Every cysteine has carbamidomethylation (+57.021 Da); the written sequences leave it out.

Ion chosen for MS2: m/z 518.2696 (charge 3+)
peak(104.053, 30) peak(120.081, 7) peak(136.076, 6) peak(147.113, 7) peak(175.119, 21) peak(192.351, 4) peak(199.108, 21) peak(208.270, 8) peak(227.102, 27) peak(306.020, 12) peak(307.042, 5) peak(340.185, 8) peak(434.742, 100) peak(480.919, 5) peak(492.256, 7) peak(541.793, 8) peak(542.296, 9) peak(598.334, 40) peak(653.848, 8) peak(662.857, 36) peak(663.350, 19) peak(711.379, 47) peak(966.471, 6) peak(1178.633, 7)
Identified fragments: 175.119 y1 +R, 434.742 y6++, 492.256 y7++ +D, 541.793 y8++ +V, 598.334 y9++ +L, 662.857 y10++ +E, 711.379 y11++ +P, 966.471 y7-NH3, 1178.633 y9-NH3, 653.848 y10-H2O++, 199.108 internal PE-CO, 227.102 internal PE, 340.185 internal PEL, 104.053 M immonium, 120.081 F immonium, 136.076 Y immonium, 542.296 y8++ isotope
Possible peptides: {"MPELVDFRQYVR": "99%"}
Molecular formula: C70H109N19O19S
Precursor error: +0.1 ppm
Bond coverage: 7 of 11
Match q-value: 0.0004
Protein's organism: Homo sapiens
Precursor neutral mass: 1551.787 Da

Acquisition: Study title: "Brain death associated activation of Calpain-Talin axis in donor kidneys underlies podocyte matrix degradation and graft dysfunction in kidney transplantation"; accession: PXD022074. Sample source (organism): Homo sapiens. Recorded for this sample: run type: fraction series; material: kidney cortex biopsy, pooled; fraction: gel slice 10. Protease: trypsin. Instrument of acquisition: Q Exactive HF.